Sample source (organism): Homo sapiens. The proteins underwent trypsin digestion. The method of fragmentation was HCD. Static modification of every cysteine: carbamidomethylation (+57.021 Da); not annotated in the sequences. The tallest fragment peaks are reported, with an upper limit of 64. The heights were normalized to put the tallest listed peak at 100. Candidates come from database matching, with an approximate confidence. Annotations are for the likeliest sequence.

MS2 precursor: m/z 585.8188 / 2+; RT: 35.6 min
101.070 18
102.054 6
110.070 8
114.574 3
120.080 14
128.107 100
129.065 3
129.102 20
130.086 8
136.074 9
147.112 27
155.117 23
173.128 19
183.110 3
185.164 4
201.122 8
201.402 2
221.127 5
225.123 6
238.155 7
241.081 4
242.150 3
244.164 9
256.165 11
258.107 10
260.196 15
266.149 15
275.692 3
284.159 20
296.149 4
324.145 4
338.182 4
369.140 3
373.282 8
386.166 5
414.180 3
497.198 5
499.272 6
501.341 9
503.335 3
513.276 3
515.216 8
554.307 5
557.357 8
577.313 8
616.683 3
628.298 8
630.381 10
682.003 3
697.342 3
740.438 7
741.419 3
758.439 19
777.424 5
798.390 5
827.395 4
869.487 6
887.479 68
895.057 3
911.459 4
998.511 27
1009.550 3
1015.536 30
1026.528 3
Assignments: 101.07 -> imm(Q), 102.05 -> imm(E), 128.11 -> a1, 129.10 -> y1-H2O, 130.09 -> y1-NH3, 147.11 -> y1, 242.15 -> QL internal, 256.17 -> a2, 258.11 -> QE internal, 260.20 -> y2, 266.15 -> b2-H2O, 284.16 -> b2, 373.28 -> y3, 386.17 -> QEQ internal, 499.27 -> y8-H2O(2+), 501.34 -> y4, 577.31 -> prec-NH3(2+), 630.38 -> y5, 740.44 -> y6-H2O, 741.42 -> y6-NH3, 758.44 -> y6, 869.49 -> y7-H2O, 887.48 -> y7, 911.46 -> b7, 998.51 -> y8-NH3, 1015.54 -> y8
Best match: [+42.0106]-LQEQEQLLK (prob. 0.99)
Formula: C51H87N13O18; Calculated mass: 1169.6292 Da; Intensity explained: 68%; Bonds covered: 8 of 8; Organism: Homo sapiens; Observed mass: 1169.623 Da